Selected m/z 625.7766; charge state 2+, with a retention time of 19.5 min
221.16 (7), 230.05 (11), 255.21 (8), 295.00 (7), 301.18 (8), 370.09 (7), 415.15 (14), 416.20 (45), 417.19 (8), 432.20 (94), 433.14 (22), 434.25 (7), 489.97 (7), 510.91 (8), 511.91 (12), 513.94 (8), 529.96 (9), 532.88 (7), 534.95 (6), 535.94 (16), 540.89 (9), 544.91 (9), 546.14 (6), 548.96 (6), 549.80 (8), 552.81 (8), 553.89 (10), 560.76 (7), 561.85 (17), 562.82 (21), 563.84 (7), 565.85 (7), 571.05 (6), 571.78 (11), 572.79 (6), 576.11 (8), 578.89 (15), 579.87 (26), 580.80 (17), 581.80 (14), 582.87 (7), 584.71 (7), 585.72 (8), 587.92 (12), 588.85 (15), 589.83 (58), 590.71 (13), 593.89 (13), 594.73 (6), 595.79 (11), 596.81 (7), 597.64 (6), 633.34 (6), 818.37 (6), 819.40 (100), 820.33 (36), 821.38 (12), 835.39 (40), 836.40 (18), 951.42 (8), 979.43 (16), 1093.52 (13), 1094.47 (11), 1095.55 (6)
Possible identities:
1. [TMT6plex]-ADGC[Carbamidomethyl]ADC[Carbamidomethyl]PR (confident)
Modified residues: a TMT 6/10/11-plex tag on the N-terminus, carbamidomethylation on C4 and carbamidomethylation on C7
Elemental formula: C45[13C]4H80N15[15N]O18S2
Monoisotopic mass: 1249.5382 Da
Precursor error: +0.3 ppm
Explained intensity: 45%
Backbone bonds with an ion: 5 of 8
Measured neutral mass: 1249.539 Da
Order not shown by the fragments: G3-C4, A5-D6, P8-R9
Fragment matches:
  255.21 y2-NH3
  301.18 b1
  415.15 y3-NH3
  416.20 b2
  417.19 b2 isotope
  432.20 y3
  433.14 y3 isotope
  633.34 b4
  818.37 y7-NH3
  819.40 b6
  820.33 b6 isotope
  835.39 y7
  836.40 y7 isotope
  951.42 a7
  979.43 b7

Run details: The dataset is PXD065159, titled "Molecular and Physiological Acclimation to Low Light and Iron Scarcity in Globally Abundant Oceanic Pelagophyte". The sample originates from Pelagomonas calceolata. Experimental condition: strain: CCMP1756; material: cells; medium: Aquil synthetic seawater; mixed conditions: iron replete, deplete and resupply at high and low light, day and night, plus pooled reference; fraction: 4. Proteins were subjected to digestion with trypsin. The measurements used LTQ Orbitrap Velos as the mass spectrometer and CID for fragmentation. Fragment tolerance: 0.5 m/z.